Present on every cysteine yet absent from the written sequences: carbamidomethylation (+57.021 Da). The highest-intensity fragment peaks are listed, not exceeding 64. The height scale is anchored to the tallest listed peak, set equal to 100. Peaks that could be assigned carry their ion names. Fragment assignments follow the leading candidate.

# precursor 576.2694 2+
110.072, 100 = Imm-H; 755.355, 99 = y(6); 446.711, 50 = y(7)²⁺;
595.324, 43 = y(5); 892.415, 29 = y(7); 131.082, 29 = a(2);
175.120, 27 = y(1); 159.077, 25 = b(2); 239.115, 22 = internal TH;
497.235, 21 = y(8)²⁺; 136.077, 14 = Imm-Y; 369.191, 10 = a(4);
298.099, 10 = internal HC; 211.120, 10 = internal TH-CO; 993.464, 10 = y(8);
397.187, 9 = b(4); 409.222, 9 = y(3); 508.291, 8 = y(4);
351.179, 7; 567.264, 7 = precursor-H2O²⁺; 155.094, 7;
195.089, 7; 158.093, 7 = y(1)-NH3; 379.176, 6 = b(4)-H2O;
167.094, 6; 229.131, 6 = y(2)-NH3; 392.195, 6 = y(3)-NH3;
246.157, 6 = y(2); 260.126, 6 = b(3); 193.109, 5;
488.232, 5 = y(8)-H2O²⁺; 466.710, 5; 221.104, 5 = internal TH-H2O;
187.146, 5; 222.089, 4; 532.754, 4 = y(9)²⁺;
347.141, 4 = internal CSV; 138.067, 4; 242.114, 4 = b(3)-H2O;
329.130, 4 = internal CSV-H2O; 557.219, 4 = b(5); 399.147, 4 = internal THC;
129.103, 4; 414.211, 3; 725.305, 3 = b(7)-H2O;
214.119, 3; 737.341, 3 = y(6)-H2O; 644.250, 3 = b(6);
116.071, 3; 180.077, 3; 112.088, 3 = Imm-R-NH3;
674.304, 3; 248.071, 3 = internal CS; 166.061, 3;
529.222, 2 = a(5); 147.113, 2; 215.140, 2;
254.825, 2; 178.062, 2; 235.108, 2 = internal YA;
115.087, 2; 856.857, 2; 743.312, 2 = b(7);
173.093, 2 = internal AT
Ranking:
- SATHCSVYAR - confident, 99%
Modifications: only the fixed ones | Chemical formula: C47H74N16O16S | Theoretical neutral mass: 1150.5189 Da | Error: +4.6 ppm | Protein: Acyl-coenzyme A oxidase (POX1-3, Q5AJD9) | Organism: Candida albicans | Residues whose order the peaks leave open: none

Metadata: The sample was sourced from Candida albicans. Recorded for this sample: material: isolated mitochondria; extract: FASP trypsin digest. The protein sample was treated with trypsin for digestion. Spectra were acquired by HCD fragmentation; the instrument was LTQ Orbitrap Elite.